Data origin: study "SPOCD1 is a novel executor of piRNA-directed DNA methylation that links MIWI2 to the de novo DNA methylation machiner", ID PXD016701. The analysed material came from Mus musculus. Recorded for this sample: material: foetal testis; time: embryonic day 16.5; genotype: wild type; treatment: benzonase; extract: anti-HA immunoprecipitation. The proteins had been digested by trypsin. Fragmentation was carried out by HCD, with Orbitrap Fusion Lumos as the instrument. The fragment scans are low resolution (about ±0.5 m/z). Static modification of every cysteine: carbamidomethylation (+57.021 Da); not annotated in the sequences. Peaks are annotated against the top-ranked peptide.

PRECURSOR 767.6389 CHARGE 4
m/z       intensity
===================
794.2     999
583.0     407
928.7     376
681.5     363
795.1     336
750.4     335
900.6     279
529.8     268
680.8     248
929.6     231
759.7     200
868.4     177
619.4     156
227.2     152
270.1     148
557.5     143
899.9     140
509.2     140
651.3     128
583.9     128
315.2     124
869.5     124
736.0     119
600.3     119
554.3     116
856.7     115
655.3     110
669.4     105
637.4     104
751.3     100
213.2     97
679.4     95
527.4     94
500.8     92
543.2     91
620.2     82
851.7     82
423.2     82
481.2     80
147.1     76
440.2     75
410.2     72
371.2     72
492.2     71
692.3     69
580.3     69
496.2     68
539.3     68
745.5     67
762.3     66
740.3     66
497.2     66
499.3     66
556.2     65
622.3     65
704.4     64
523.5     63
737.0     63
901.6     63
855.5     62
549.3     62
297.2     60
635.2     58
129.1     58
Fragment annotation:
y1 147.1
y3-H2O 297.2
y3 315.2
b5-H2O 496.2
b10²⁺ 500.8
y15³⁺ 529.8
b6-NH3 554.3
b11²⁺ 557.5
y11²⁺ 583.0
a7 or y17³⁺ 600.3
y13²⁺ 680.8
y14²⁺ 745.5
y15²⁺ 794.2
y16²⁺ 851.7
y8 868.4
y8+i 869.5
y17²⁺ 899.9
y18²⁺ 928.7
Likeliest peptide: AGKEQGGNEELVGPDPEPVPAQPQKAEPAK [probable, 90%]
Modified residues: none
Chemical formula: C132H211N37O47
Precursor mass error: +0.2 ppm
Explained intensity: 41%
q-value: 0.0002
Residues whose order the peaks leave open: A1-E10, P18-V19, P20-Q22, P23-E27, P28-A29